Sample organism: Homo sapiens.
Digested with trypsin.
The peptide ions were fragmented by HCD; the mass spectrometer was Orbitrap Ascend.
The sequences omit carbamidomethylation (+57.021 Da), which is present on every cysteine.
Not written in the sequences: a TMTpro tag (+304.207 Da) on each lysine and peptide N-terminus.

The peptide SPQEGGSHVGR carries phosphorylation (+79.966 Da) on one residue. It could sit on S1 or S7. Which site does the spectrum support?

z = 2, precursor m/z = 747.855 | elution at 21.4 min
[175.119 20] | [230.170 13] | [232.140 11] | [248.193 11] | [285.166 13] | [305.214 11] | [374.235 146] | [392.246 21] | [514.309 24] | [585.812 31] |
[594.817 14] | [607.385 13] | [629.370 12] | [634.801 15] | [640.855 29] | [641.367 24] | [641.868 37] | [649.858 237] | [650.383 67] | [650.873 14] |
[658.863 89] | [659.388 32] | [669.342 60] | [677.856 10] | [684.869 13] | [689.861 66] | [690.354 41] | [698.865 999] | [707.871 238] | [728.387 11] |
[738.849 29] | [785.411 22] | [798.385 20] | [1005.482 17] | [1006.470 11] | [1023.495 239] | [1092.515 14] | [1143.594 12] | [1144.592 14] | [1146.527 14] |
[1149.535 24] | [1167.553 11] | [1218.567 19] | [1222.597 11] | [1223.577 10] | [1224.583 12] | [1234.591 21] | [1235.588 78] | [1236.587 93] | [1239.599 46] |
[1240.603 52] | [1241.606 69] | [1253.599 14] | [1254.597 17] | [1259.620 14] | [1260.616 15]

Supporting ion data: y7 at 669.342, y8 at 798.385 and y10 at 1023.495. Fit: S1, not S7. It is on S1, making the peptide S[Phospho]PQEGGSHVGR.

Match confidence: 0.99
Peak assignments: y1 175.119, y2 232.140, cleaved tag 305.214, y7 669.342, precursor-H3PO4(2+) 698.865, b4-H3PO4 728.387, precursor-H2O(2+) 738.849, b5-H3PO4 785.411, y8 798.385, y10-H2O 1005.482, y10-NH3 1006.470, y10 1023.495